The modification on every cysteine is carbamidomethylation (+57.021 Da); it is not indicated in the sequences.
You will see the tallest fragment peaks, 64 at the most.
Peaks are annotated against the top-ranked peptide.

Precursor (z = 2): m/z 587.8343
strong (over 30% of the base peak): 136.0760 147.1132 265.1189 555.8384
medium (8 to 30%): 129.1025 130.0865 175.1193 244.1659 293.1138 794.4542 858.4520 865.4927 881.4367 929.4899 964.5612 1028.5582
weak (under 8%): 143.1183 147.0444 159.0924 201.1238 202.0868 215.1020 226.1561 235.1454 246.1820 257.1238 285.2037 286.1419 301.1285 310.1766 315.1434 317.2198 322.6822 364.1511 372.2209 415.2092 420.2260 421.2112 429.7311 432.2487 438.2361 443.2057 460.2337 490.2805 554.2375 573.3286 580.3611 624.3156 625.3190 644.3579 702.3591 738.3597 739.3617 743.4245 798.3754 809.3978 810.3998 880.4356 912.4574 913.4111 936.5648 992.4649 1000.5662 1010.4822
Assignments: y1 (147.1132) | y2 (246.1820) | y3 (317.2198) | y4 (432.2487) | b4 (460.2337) | b6 (644.3579) | b6^2+ (322.6822) | b7 (743.4245) | b7^2+ (372.2209) | b8 (858.4520) | b8^2+ (429.7311) | b9 (929.4899) | b10 (1028.5582) | y1-H2O (129.1025) | y1-NH3 (130.0865) | b4-NH3 (443.2057) | b6-CH4SO (580.3611) | b8-CH4SO (794.4542) | b9-CH4SO (865.4927) | b9-NH3 (912.4574) | b10-CH4SO (964.5612) | a3 (285.2037) | a10 (1000.5662) | precursor-CH4SO^2+ (555.8384) | int AVD (286.1419)
Proposed peptide: RGVM[Oxidation]LAVDAVK 99%
Elemental formula: C50H91N15O15S | Calculated mass: 1173.6540 Da | Precursor mass error: +0.1 ppm | Matched intensity: 44% | Backbone bonds with an ion: 6 of 10 | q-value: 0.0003 | Protein: Heat shock protein 60 (101741707, A0A8R2AFV9) | Location: 140-150 | Residues whose order the peaks leave open: R1-M4, L5-A6
Another precursor seems to contribute: YEAANWQYK/2 at m/z 586.77, with b2 (293.1138) | y2 (310.1766) | b3 (364.1511) | y3 (438.2361) | y4 (624.3156) | y5 (738.3597) | y6 (809.3978) | y7 (880.4356)

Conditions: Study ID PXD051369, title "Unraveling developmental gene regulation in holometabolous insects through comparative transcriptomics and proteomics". Taxonomy: Bombyx mori. The protein sample was treated with trypsin for digestion. These are HCD spectra acquired on Orbitrap Exploris 480.